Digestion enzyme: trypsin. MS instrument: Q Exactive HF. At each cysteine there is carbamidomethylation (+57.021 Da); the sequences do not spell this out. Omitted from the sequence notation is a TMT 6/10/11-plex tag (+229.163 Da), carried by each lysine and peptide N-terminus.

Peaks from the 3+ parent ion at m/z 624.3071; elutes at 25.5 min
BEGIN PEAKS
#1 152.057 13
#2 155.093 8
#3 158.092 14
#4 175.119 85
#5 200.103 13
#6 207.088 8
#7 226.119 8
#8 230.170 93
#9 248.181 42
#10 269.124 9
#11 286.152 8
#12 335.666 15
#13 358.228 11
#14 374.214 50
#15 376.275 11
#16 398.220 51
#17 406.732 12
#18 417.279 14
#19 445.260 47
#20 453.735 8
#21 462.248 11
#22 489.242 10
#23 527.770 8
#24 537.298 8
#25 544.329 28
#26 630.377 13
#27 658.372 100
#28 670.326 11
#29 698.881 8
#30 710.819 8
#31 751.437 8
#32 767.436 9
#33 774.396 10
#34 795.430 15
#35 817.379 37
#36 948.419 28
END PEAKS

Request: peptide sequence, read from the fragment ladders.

Precursor m/z = 624.3071, charge = 3+, neutral mass = 1869.899 Da.

y fragments, read from the C-terminus, starting with one water and one proton (19.018):
y1 175.119: +156.101 = R
y3 374.214: +199.095 = possibly A + Q
y4 489.242: +115.028 = D
y? 817.379: +328.137 = a stretch of undetermined residues
y? 948.419: +131.040 = M
Spacing between the final y ion and MH+: 922.49 = a stretch of undetermined residues

b series from the N-terminal end, starting value H+ (1.007):
b1 358.228: +357.221 = Q with the terminal +229.16
b2 445.260: +87.032 = S
b3 544.329: +99.069 = V
b4 658.372: +114.043 = N
b5 795.430: +137.058 = H

The complement of y 948.419 lies 128.07 from b 795.430: Q

Result: QSVNHQM[gap 328.137]D[gap 199.095]R, incomplete where a mass is shown.

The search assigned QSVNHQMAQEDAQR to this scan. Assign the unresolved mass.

The gap of 328.137 is AQE, calculated 328.138.
The gap of 199.095 is AQ, calculated 199.096.
The whole peptide comes to 1869.895 Da, against 1869.899 measured.

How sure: very high
Fragment matches: 158.092 -> y1-NH3 | 175.119 -> y1 | 200.103 -> int(AQ) | 230.170 -> whole tag | 286.152 -> y2-NH3 | 358.228 -> b1 | 374.214 -> y3 | 398.220 -> b5++ | 445.260 -> b2 | 453.735 -> b6-NH3++ | 462.248 -> b6++ | 489.242 -> y4 | 527.770 -> b7++ | 544.329 -> b3 | 630.377 -> a4 | 658.372 -> b4 | 767.436 -> a5 | 795.430 -> b5 | 817.379 -> y7 | 948.419 -> y8